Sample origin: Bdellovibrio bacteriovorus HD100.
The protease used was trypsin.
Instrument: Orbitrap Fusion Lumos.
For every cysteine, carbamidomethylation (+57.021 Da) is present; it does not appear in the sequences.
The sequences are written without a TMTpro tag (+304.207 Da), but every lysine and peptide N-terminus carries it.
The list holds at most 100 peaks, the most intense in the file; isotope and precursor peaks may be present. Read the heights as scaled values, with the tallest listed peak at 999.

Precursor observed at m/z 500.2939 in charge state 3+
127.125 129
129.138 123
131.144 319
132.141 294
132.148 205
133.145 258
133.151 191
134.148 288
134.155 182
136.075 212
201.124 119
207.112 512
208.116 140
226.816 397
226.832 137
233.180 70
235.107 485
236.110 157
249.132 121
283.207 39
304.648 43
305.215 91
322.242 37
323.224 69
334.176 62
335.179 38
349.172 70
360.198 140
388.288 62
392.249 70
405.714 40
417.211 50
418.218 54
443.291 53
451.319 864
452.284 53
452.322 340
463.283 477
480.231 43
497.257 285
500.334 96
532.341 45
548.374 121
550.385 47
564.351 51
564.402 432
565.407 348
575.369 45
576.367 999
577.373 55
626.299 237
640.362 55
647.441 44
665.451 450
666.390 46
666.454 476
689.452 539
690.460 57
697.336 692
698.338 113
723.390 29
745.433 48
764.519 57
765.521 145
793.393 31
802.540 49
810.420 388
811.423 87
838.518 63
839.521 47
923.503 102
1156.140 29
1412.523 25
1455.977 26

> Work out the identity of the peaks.
b3 at 576.37, y6 at 697.34, b4 at 689.45, b2 at 463.28, y7 at 810.42, tag reporter at 131.14, tag reporter at 132.14, tag reporter at 134.15, y4 at 497.26, tag reporter at 133.15, y5 at 626.30, tag reporter at 132.15, tag reporter at 133.15, tag reporter at 134.16, y3 at 360.20, tag reporter at 127.13, tag reporter at 129.14, y4^2 at 249.13, a3 at 548.37, y6 M+1 at 698.34, y8 at 923.50, intact tag at 305.22, y7 M+1 at 811.42, y6^2 at 349.17, b1 at 392.25, b4 M+1 at 690.46, b3 M+1 at 577.37, b5 at 802.54, y4-NH3 at 480.23, y5-H2O^2 at 304.65, y7^2 at 405.71, y7-NH3 at 793.39

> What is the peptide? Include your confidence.
SALIIAEHQGR (very strong)

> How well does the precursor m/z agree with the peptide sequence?
The deviation from the calculated m/z of 500.2935 is +0.7 ppm.

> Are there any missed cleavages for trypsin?
It has none.

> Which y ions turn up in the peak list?
y3, y4, y5, y6, y7 and y8.

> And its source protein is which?
N-acetyltransferase domain-containing protein (Bd3596, Q6MHF3), residues 70 to 80.